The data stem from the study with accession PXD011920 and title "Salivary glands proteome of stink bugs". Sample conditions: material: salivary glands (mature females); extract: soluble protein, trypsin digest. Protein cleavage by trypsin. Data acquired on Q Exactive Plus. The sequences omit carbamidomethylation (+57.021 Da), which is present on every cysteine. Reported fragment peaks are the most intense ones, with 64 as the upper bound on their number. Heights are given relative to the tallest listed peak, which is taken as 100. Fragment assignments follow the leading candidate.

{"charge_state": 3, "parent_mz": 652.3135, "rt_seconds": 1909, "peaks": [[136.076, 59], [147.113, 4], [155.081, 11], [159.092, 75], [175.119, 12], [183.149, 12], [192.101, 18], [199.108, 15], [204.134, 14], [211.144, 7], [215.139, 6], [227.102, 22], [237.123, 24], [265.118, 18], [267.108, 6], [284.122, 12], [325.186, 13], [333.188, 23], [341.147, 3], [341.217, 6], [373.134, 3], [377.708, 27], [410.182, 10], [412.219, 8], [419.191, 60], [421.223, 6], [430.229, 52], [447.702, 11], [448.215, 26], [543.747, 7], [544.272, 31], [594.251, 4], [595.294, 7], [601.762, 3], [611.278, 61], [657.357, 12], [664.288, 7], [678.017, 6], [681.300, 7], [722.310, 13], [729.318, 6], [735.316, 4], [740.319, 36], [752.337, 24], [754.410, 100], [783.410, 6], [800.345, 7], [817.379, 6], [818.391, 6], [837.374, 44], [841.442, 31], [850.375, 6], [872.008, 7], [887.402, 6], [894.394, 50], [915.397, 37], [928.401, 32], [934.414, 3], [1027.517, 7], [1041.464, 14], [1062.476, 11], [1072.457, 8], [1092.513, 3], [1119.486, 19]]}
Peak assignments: no assignments
Top hit: unassigned
Measured neutral mass: 1953.919 Da